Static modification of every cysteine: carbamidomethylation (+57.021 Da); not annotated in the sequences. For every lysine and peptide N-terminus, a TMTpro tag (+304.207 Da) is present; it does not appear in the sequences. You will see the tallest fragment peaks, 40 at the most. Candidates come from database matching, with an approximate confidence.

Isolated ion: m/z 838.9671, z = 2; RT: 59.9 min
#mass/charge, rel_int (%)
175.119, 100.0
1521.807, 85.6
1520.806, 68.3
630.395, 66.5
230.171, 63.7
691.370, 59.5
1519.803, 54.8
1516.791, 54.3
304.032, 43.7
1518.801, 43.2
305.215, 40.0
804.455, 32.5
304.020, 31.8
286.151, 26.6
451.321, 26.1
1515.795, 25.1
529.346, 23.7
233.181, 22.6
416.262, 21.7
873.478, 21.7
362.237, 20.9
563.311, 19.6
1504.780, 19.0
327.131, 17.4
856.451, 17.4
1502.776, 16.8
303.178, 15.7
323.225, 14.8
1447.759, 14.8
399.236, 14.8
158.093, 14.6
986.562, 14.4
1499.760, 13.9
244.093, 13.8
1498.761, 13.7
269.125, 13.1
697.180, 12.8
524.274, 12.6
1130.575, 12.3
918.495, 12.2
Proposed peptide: GSNQLNETLLQR (confident)
Mods: only the fixed ones; Precursor mass error: +1.1 ppm; Share of listed intensity explained: 45%; Backbone bonds with an ion: 10 of 11; Stretches of unproven order: S2-N3
Annotation: {"175.119": "y1", "303.178": "y2", "416.262": "y3", "529.346": "y4", "630.395": "y5", "873.478": "y7", "986.562": "y8", "362.237": "b1", "563.311": "b3", "691.370": "b4", "804.455": "b5", "918.495": "b6", "158.093": "y1-NH3", "286.151": "y2-NH3", "399.236": "y3-NH3", "856.451": "y7-NH3", "1130.575": "b8-H2O", "244.093": "internal-NE", "305.215": "tag ion"}

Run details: The material is from Rattus norvegicus. Sample conditions: strain: Wistar (RjHan:WI), male; material: liver; fraction: 1. Digestion was done with trypsin. Instrument: Q Exactive HF, HCD.